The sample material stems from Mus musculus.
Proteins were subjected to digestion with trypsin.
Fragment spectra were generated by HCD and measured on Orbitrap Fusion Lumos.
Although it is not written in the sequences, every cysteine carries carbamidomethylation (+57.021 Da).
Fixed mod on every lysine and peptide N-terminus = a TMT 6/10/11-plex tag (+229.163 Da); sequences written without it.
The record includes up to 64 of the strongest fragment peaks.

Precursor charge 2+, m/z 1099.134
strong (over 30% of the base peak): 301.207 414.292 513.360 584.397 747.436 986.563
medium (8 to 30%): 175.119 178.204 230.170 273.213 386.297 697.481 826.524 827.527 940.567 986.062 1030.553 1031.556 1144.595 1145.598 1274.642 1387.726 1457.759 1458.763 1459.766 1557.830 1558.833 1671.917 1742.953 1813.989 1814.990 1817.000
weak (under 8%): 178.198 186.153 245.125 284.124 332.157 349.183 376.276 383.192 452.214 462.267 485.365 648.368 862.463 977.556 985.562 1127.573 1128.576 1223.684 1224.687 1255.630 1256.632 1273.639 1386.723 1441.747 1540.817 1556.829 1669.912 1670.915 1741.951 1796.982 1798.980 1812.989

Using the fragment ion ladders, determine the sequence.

Precursor m/z = 1099.134, charge = 2+, neutral mass = 2196.253 Da.

The y series goes from the C-terminus, and its starting value is water plus a proton (19.018):
y1 175.119: +156.101 = R
y3 349.183: +174.064 = perhaps S + S
y4 462.267: +113.084 = L/I
y6 648.368: +186.101 = a gap consistent with S + V
y7 747.436: +99.068 = V
y8 862.463: +115.027 = D
y10 1030.553: +168.090 = a gap consistent with A + P
y11 1144.595: +114.042 = N
y12 1273.639: +129.044 = E
y13 1386.723: +113.084 = L/I
y14 1457.759: +71.036 = A
y15 1556.829: +99.070 = V
y16 1669.912: +113.083 = L/I
Step from the final y ion to the whole peptide (MH+): 527.35 = unidentified residues

Combined: [527.35]LVALEN[168.090]DV[186.101]L[174.064]R. These steps give only the mass of each gap. Each L may be isoleucine.

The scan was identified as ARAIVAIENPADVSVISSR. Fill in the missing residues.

527.35 = [TMT6plex]-ARA (calculated 527.338)
168.090 = PA (calculated 168.090)
186.101 = SV (calculated 186.100)
174.064 = SS (calculated 174.064)
Peptide mass: 2196.243 Da (calculated).

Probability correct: 99%
Peaks accounted for: 175.119 y1; 230.170 cleaved tag; 245.125 y2-NH3; 273.213 a1; 284.124 PAD internal; 301.207 b1; 332.157 y3-NH3; 349.183 y3; 383.192 PADV internal; 462.267 y4; 648.368 y6; 747.436 y7; 862.463 y8; 1030.553 y10; 1127.573 y11-NH3; 1128.576 y11-NH3 M+1; 1144.595 y11; 1255.630 y12-H2O; 1256.632 y12-H2O M+1; 1273.639 y12; 1386.723 y13; 1457.759 y14; 1556.829 y15; 1669.912 y16